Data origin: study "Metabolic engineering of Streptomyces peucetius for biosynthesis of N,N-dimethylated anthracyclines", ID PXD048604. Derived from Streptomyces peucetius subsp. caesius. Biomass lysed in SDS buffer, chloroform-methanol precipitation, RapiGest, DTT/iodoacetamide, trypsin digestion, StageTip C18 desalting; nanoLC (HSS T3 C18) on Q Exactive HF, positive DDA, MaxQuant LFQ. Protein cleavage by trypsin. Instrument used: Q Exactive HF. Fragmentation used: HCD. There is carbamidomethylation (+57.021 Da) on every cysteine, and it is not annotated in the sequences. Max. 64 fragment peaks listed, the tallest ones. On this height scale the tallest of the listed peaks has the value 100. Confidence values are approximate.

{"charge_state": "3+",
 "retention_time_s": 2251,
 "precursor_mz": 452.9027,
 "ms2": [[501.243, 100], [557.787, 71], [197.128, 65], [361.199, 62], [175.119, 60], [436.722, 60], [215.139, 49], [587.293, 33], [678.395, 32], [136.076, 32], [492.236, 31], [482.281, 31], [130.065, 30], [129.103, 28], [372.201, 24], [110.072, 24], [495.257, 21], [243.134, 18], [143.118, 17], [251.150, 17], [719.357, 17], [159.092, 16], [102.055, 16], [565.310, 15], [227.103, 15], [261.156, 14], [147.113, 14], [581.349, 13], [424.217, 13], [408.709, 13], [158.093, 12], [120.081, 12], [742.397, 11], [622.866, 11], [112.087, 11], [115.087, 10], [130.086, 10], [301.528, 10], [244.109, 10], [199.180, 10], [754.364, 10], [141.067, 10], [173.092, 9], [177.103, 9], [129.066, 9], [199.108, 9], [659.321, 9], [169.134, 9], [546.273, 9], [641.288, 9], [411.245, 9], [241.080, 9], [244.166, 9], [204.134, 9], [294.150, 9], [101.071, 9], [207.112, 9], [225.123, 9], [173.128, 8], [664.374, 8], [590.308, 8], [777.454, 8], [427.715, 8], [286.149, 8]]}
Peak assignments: 175.119 (y1 +R), 361.199 (y2 +W), 587.293 (y4 +PE), 294.150 (y4(2+)), 372.201 (y5(2+) +R), 436.722 (y6(2+) +E), 501.243 (y7(2+) +E), 557.787 (y8(2+) +L), 243.134 (b2 +EL), 158.093 (y1-NH3), 427.715 (y6-H2O(2+)), 492.236 (y7-H2O(2+)), 225.123 (b2-H2O), 102.055 (a1), 215.139 (a2), 199.108 (PE-CO internal), 227.103 (PE internal), 286.149 (ER internal), 112.087 (imm(R-NH3)), 159.092 (imm(W))
Peptide: ELLEERPEWR [0.99]
Molecular formula: C60H93N17O19
Monoisotopic mass: 1355.6834 Da
Matched intensity: 49%
Bonds covered: 7 of 9
Organism: Streptomyces peucetius